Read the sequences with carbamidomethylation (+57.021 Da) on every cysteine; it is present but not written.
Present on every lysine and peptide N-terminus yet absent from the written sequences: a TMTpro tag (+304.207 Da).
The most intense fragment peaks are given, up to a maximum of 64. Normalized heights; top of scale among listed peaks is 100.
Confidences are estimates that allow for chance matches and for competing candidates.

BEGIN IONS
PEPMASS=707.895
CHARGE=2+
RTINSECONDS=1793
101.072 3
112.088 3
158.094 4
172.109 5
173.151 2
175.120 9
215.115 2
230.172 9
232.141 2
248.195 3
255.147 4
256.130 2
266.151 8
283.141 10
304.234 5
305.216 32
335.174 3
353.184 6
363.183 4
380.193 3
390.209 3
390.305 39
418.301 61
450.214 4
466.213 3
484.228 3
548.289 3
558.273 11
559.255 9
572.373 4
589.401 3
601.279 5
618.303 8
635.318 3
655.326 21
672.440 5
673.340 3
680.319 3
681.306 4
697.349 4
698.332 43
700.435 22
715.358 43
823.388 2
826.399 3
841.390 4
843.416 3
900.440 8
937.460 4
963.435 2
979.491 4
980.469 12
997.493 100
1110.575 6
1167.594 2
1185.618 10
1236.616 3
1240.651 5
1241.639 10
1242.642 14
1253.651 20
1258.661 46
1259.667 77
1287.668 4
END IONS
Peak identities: 175.120 (y1 +R); 232.141 (y2 +G); 363.183 (y3 +M); 450.214 (y4 +S); 618.303 (y6 +PA); 715.358 (y7 +P); 843.416 (y8 +Q); 900.440 (y9 +G); 997.493 (y10 +P); 418.301 (b1 +L); 572.373 (b3 +PG); 700.435 (b4 +Q); 158.094 (y1-NH3); 215.115 (y2-NH3); 601.279 (y6-NH3); 697.349 (y7-H2O); 698.332 (y7-NH3); 980.469 (y10-NH3); 390.305 (a1); 672.440 (a4); 256.130 (int. PAS); 266.151 (int. PPA); 283.141 (int. PGQ); 353.184 (int. PPAS); 380.193 (int. PGQP); 484.228 (int. PPASM); 101.072 (imm Q); 112.088 (imm R-NH3); 305.216 (whole tag)
Rank 1: LPGQPPASMGR
Confidence: very strong, 99%
Other candidates: none in contention
Calculated mass: 1413.7723 Da
Share of listed intensity explained: 59%
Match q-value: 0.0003
Neutral mass: 1413.775 Da

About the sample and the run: Biological source: Mus musculus. The sample: material: medial prefrontal cortex. Cleaved with trypsin. The data come from Orbitrap Fusion Lumos.